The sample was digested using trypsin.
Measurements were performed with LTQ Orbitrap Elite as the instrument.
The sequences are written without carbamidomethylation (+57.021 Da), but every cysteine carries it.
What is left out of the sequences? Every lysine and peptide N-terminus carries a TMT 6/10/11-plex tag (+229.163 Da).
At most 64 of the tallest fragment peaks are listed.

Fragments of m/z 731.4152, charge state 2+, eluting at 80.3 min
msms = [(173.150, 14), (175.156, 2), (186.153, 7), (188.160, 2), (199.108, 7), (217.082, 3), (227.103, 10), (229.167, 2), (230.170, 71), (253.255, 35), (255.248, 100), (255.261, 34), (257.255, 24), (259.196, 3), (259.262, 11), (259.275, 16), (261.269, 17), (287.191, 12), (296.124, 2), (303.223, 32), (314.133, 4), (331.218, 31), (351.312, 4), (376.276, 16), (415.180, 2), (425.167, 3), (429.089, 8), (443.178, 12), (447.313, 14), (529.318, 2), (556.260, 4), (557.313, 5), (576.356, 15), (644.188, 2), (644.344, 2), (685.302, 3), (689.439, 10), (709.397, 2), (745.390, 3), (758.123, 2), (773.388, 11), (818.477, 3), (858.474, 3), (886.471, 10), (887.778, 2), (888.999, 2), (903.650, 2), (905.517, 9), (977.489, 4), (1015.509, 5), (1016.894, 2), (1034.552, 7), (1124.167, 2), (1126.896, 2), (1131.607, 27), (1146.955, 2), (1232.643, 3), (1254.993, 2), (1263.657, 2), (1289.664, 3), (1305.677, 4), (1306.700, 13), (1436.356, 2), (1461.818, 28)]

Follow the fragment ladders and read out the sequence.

A neutral mass of 1460.816 Da follows from the precursor at m/z 731.4152 with charge 2+.

The y ions, taken from the C-terminus, build up from water plus a proton (19.018):
y1 376.276: +357.258 = K(+229.16)
y2 447.313: +71.037 = A
y3 576.356: +129.043 = E
y4 689.439: +113.083 = L/I
y5 818.477: +129.038 = E
y6 905.517: +87.040 = S
y7 1034.552: +129.035 = E
y8 1131.607: +97.055 = P
Remaining mass between the last y ion and MH+: 330.22 = T with the terminal +229.16

In the b series, reading runs from the N-terminus and begins at a proton (1.007):
b1 331.218: +330.211 = T with the terminal +229.16
b3 557.313: +226.095 = a gap that could be E + P
b4 644.344: +87.031 = S
b5 773.388: +129.044 = E
b6 886.471: +113.083 = L/I
b7 1015.509: +129.038 = E
MH+ - H2O - last b ion: 428.30 = a gap that could be A + K(+229.16)

The match is the peptide TPESEIEAK. Its calculated mass is 1460.813 Da. Caveat: nothing in these steps tells L from I.

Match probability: 99%
Peaks accounted for: 376.28 [y1]; 447.31 [y2]; 576.36 [y3]; 689.44 [y4]; 818.48 [y5]; 905.52 [y6]; 1034.55 [y7]; 1131.61 [y8]; 331.22 [b1]; 557.31 [b3]; 644.34 [b4]; 773.39 [b5]; 886.47 [b6]; 1015.51 [b7]; 303.22 [a1]; 529.32 [a3]; 745.39 [a5]; 858.47 [a6]; 1461.82 [precursor]; 296.12 [int PES-H2O]; 314.13 [int PES]; 443.18 [int PESE]; 556.26 [int PESEI]; 685.30 [int PESEIE]; 230.17 [tag ion]